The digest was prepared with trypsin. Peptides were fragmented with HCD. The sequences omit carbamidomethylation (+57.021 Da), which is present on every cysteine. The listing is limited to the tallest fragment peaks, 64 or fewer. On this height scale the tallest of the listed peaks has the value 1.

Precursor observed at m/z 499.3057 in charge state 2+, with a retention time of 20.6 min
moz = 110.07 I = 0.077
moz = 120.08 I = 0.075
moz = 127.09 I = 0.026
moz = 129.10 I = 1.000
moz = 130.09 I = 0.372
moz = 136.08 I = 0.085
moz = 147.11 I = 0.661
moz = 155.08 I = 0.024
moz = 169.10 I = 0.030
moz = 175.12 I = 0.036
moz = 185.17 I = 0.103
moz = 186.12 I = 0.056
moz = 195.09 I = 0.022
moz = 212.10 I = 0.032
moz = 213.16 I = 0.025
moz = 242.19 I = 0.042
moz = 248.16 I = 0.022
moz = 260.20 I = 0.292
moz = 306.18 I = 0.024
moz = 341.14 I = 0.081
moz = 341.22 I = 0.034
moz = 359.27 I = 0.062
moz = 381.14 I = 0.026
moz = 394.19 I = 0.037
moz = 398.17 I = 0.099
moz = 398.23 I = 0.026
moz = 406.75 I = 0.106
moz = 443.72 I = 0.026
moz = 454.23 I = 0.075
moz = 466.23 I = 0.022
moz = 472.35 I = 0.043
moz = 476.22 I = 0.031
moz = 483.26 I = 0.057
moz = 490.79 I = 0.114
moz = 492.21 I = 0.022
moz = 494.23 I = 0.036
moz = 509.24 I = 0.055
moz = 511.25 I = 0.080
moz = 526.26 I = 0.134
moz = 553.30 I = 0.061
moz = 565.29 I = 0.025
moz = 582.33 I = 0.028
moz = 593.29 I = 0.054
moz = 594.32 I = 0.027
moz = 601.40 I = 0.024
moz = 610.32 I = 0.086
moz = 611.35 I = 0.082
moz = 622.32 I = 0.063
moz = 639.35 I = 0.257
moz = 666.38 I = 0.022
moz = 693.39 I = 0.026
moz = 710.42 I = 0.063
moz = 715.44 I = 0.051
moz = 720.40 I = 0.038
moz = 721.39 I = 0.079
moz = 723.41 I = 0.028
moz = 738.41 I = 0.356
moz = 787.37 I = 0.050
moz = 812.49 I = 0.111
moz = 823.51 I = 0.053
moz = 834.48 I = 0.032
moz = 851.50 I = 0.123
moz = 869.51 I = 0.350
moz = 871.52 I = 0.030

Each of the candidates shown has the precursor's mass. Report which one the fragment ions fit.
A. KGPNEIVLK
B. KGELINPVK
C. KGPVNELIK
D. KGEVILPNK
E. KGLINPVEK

The answer is A, KGPNEIVLK. For the b and y ions, the match counts are 14 for A, 6 for B, 9 for C, 6 for D and 6 for E.

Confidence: 99%
Peaks accounted for: 147.11 y1 | 260.20 y2 | 359.27 y3 | 472.35 y4 | 601.40 y5 | 715.44 y6 | 812.49 y7 | 406.75 y7 2+ | 869.51 y8 | 186.12 b2 | 526.26 b5 | 639.35 b6 | 738.41 b7 | 851.50 b8 | 129.10 y1-H2O | 130.09 y1-NH3 | 242.19 y2-H2O | 398.23 y7-NH3 2+ | 169.10 b2-NH3 | 509.24 b5-NH3 | 622.32 b6-NH3 | 720.40 b7-H2O | 721.39 b7-NH3 | 611.35 a6 | 710.42 a7 | 823.51 a8 | 490.79 p-NH3 2+ | 127.09 int GP-CO | 155.08 int GP | 185.17 int IV-CO | 212.10 int PN | 213.16 int IV | 341.14 int PNE | 398.17 int GPNE | 454.23 int PNEI | 553.30 int PNEIV | 666.38 int PNEIVL